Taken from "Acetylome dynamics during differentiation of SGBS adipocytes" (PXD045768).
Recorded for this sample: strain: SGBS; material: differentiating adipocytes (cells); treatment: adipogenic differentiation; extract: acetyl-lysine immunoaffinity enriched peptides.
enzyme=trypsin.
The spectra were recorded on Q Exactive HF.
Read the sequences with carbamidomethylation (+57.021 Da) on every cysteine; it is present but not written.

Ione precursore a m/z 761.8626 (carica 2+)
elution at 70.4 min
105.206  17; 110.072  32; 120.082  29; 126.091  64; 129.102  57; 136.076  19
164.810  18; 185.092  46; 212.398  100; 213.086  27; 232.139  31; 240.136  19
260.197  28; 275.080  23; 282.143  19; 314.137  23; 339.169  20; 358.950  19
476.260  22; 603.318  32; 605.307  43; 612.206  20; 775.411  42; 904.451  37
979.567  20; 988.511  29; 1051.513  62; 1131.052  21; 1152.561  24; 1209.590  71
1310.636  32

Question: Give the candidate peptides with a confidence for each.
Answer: DPTGTFEK(+42.01)EMIGR 0.99

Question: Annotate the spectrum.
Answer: 120.082 is F immonium, 126.091 is K(ac)-NH3 immonium, 185.092 is a2+, 213.086 is b2+, 232.139 is y2+, 314.137 is b3+, 476.260 is y4+, 605.307 is y5+, 775.411 is y6+, 904.451 is y7+, 1051.513 is y8+, 1152.561 is y9+, 1209.590 is y10+, 1310.636 is y11+

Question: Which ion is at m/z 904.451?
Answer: The peak at m/z 904.451 is assigned to y7+, which represents the last 7 residues (EKEMIGR), charge 1+.